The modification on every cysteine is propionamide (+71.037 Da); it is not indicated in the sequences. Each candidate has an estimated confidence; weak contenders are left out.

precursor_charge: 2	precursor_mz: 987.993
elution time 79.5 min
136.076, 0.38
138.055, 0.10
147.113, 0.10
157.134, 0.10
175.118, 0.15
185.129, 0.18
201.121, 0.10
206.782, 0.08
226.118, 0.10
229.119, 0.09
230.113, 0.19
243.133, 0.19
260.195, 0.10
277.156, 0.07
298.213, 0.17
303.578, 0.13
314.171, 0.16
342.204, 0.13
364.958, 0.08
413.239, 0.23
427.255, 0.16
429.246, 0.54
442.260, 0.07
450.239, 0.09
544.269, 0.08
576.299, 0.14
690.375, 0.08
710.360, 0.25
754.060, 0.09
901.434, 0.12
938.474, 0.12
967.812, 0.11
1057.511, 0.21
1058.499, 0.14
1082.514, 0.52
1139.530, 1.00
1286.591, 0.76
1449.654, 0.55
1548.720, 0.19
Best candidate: LALEVYFGPCTPYQFR - near certain
Formula: C94H135N21O24S | Share of listed intensity explained: 66% | Backbone bonds with an ion: 10 of 15 | Protein: Flavin-containing monooxygenase 3 (FMO3, Q8HYJ9) | Taxon: Bos taurus | Neutral mass: 1973.971 Da | Residues the ladder does not order: L1-A2, P9-T11, P12-Y13, Q14-F15
Peak identities: {"y1 +R": 175.118, "y3 +QF": 450.239, "y5 +PY": 710.360, "y8 +PCT": 1082.514, "y9 +G": 1139.530, "y10 +F": 1286.591, "y11 +Y": 1449.654, "y12 +V": 1548.720, "b2 +LA": 185.129, "b3 +L": 298.213, "b4 +E": 427.255, "a2": 157.134, "int EV-CO": 201.121, "int EV": 229.119, "int LE": 243.133, "int ALE": 314.171, "int ALEV": 413.239, "immonium Y": 136.076}

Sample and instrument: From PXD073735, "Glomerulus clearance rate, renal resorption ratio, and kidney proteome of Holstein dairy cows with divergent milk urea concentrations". The sample originates from Bos taurus. Sample details: strain: German Holstein; material: kidney cortex and medulla; medium: total mixed ration, 15% crude protein. Digestion of the proteins employed trypsin. MS used: Q Exactive HF.